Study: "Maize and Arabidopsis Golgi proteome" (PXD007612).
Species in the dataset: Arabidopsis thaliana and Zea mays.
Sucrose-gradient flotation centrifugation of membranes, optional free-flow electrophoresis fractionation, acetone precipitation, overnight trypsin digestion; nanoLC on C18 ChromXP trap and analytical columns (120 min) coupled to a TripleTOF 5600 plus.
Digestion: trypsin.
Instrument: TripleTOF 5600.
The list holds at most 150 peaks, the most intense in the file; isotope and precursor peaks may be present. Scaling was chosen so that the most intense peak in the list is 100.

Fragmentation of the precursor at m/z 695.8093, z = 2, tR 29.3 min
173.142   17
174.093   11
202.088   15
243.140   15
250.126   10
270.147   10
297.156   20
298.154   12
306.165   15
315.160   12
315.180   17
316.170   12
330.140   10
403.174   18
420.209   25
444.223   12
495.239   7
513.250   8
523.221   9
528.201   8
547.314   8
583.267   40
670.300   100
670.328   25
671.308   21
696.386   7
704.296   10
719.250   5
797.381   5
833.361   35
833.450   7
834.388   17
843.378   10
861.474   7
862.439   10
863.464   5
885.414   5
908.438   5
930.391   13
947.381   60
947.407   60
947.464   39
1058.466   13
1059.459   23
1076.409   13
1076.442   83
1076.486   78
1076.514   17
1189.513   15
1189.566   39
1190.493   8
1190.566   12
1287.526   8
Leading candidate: NSLENYSYNMR (prob. 99%)
Formula: C58H87N17O21S | Explained intensity: 51%
Ion assignments:
174.093,a2
202.088,b2
297.156,b3-H2O
306.165,y2
315.160,b3
403.174,y3-NH3
420.209,y3
444.223,b4
583.267,y4
670.300,y5
671.308,y5 iso1
704.296,b6-NH3
833.361,y6
930.391,y7-NH3
947.407,y7
1058.466,y8-H2O
1059.459,y8-NH3
1076.442,y8
1189.513,y9